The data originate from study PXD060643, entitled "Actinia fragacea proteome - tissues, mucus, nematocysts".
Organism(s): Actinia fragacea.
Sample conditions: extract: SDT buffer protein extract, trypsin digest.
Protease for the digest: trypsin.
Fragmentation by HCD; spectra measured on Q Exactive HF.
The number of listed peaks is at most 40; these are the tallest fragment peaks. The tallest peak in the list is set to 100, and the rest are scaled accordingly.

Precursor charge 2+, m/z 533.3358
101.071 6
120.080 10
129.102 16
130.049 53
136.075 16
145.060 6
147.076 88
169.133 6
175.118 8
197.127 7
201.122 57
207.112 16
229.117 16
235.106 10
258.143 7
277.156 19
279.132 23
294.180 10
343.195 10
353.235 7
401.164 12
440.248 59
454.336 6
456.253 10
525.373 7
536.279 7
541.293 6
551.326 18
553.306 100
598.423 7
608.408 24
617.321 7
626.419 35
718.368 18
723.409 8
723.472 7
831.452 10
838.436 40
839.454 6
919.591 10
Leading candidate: KIIVATPPVQ 0.99
Elemental formula: C50H88N12O13; Calculated mass: 1064.6594 Da; Cleavage: one end was not made by the enzyme; Order not shown by the fragments: K1-V4, P8-V9
Assignments: {"101.071": "immonium Q", "130.049": "y1-17", "147.076": "y1", "169.133": "int(PV-28)", "197.127": "int(PV)", "229.117": "y2-17", "294.180": "int(PPV)", "343.195": "y3", "353.235": "b7-18^2", "440.248": "y4", "454.336": "b4", "525.373": "b5", "541.293": "y5", "598.423": "a6", "608.408": "b6-18", "626.419": "b6", "723.472": "b7", "919.591": "b9"}